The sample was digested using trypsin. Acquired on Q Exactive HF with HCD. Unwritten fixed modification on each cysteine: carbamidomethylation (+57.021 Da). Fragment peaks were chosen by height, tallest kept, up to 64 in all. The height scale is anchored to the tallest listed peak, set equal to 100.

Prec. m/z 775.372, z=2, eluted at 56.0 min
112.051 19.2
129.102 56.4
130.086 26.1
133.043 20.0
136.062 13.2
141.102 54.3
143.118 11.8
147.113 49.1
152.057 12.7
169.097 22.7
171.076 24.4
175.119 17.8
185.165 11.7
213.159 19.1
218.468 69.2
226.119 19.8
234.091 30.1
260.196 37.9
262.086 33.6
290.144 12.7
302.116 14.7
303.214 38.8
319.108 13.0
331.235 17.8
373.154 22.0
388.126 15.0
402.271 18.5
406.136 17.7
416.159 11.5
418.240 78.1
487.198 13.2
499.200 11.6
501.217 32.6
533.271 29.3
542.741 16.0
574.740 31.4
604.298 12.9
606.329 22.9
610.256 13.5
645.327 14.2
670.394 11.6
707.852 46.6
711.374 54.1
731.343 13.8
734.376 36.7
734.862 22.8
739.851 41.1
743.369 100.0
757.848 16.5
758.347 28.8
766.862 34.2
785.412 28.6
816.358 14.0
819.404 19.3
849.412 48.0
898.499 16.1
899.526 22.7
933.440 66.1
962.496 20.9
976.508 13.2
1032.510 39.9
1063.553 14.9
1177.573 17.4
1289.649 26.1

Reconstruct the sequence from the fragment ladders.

Precursor m/z 775.372 at 2+ works out to 1548.729 Da neutral mass.

We read the y series from the C-terminus, starting from water plus a proton (19.018):
y1 147.113: +128.095 = K
y2 260.196: +113.083 = L/I
y3 331.235: +71.039 = A
y4 402.271: +71.036 = A
y6 606.329: +204.058 = a gap that could be G + M(+15.99)
y7 734.376: +128.047 = Q
y8 849.412: +115.036 = D
y9 962.496: +113.084 = L/I
y10 1063.553: +101.057 = T
Beyond the last y ion, up to the whole peptide (MH+): 486.18 = residues not identified by this step

b series read N-terminus first; origin at a proton (1.007):
b2 169.097: +168.090 = a gap that could be A + P
b3 226.119: +57.022 = G
b4 373.154: +147.035 = M(+15.99)
b5 487.198: +114.044 = N
b? 816.358: +329.160 = residues not identified by this step

Combined: <gap 168.090>GM(+15.99)NTLDQ<gap 204.058>AALK. These steps give only the mass of each gap. L is written for L/I.

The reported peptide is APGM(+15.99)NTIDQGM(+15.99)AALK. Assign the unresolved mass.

168.090 Da is AP, whose residues add up to 168.090.
204.058 Da is GM(+15.99), whose residues add up to 204.057.
The whole peptide comes to 1548.728 Da, against 1548.729 measured.

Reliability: almost certain
Marked peaks:
147.113 → y1
260.196 → y2
331.235 → y3
402.271 → y4
606.329 → y6
734.376 → y7
849.412 → y8
962.496 → y9
1063.553 → y10
1177.573 → y11
739.851 → y14++
169.097 → b2
226.119 → b3
373.154 → b4
487.198 → b5
816.358 → b8
129.102 → y1-H2O
130.086 → y1-NH3
785.412 → y8-CH4SO
898.499 → y9-CH4SO
707.852 → y14-CH4SO++
731.343 → y14-NH3++
141.102 → a2
743.369 → prec-CH4SO++
766.862 → prec-NH3++
302.116 → int. PGM(+15.99)
319.108 → int. GM(+15.99)N
416.159 → int. PGM(+15.99)N